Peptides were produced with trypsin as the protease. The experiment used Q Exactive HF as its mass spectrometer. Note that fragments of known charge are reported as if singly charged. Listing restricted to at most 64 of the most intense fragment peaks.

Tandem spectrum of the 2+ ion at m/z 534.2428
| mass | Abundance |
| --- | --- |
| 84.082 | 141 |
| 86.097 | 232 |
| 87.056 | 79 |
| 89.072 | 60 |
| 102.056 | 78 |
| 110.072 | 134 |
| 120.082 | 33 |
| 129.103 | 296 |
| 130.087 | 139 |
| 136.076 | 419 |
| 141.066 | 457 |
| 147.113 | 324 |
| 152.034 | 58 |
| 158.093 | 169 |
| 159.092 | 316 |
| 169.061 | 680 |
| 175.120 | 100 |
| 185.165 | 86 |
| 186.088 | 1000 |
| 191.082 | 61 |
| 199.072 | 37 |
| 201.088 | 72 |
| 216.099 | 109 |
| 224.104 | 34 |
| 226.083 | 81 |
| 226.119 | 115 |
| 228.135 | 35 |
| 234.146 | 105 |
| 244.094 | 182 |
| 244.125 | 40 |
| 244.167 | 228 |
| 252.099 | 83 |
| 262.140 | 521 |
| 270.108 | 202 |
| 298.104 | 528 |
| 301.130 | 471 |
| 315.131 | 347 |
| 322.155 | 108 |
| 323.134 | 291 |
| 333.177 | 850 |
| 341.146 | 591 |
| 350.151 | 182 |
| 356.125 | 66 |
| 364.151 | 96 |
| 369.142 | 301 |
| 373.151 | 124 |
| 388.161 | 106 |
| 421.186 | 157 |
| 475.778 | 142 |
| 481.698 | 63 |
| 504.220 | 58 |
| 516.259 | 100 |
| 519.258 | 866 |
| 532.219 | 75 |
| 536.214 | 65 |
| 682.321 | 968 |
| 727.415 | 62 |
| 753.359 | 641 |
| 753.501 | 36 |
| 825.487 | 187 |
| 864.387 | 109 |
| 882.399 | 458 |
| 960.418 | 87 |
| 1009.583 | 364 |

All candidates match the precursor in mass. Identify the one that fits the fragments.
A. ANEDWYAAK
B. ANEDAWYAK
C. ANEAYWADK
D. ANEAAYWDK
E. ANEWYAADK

It's C: ANEAYWADK.

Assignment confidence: confident, 99%
Annotated peaks: 84.082 [K-NH3 immonium] | 87.056 [N immonium] | 102.056 [E immonium] | 129.103 [y1-H2O] | 130.087 [y1-NH3] | 136.076 [Y immonium] | 147.113 [y1] | 158.093 [a2] | 159.092 [W immonium] | 169.061 [b2-NH3] | 186.088 [b2] | 201.088 [internal EA] | 216.099 [internal NE-CO] | 226.083 [internal NE-H2O] | 244.094 [internal NE] | 262.140 [y2] | 298.104 [b3-NH3] | 315.131 [b3] | 322.155 [internal YW-CO] | 333.177 [y3] | 350.151 [internal YW] | 364.151 [internal EAY] | 369.142 [b4-NH3] | 373.151 [internal WAD] | 421.186 [internal AYW] | 519.258 [y4] | 536.214 [internal YWAD] | 682.321 [y5] | 753.359 [y6] | 864.387 [y7-H2O] | 882.399 [y7]